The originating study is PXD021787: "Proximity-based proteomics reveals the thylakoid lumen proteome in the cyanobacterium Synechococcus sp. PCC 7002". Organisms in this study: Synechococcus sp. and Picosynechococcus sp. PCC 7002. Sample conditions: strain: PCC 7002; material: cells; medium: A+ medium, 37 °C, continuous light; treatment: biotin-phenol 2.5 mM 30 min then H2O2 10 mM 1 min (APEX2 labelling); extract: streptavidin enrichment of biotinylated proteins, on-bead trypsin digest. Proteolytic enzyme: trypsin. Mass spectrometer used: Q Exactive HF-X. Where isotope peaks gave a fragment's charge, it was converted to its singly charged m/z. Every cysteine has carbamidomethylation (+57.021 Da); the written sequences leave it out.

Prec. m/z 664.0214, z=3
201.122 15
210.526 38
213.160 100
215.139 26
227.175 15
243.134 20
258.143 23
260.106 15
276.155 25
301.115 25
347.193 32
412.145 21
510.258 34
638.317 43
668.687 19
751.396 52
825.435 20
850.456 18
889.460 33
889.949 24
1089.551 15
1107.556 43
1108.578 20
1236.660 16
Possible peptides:
1. VLEGQDLKEQVIQYAEK, probability 0.99
Monoisotopic mass: 1989.0419 Da
Precursor error: +0.3 ppm
Backbone bonds with an ion: 8 of 16
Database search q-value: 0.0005
Precursor neutral mass: 1989.042 Da
Order taken from the database: V1-L2, E3-K8, E9-Q10, E16-K17
Peak identities: 276.155 y2, 347.193 y3, 510.258 y4, 638.317 y5, 751.396 y6, 850.456 y7, 1107.556 y9, 889.460 y15^2+, 213.160 b2, 258.143 y2-H2O, 1089.551 y9-H2O, 215.139 int LE-CO, 243.134 int LE, 301.115 int GQD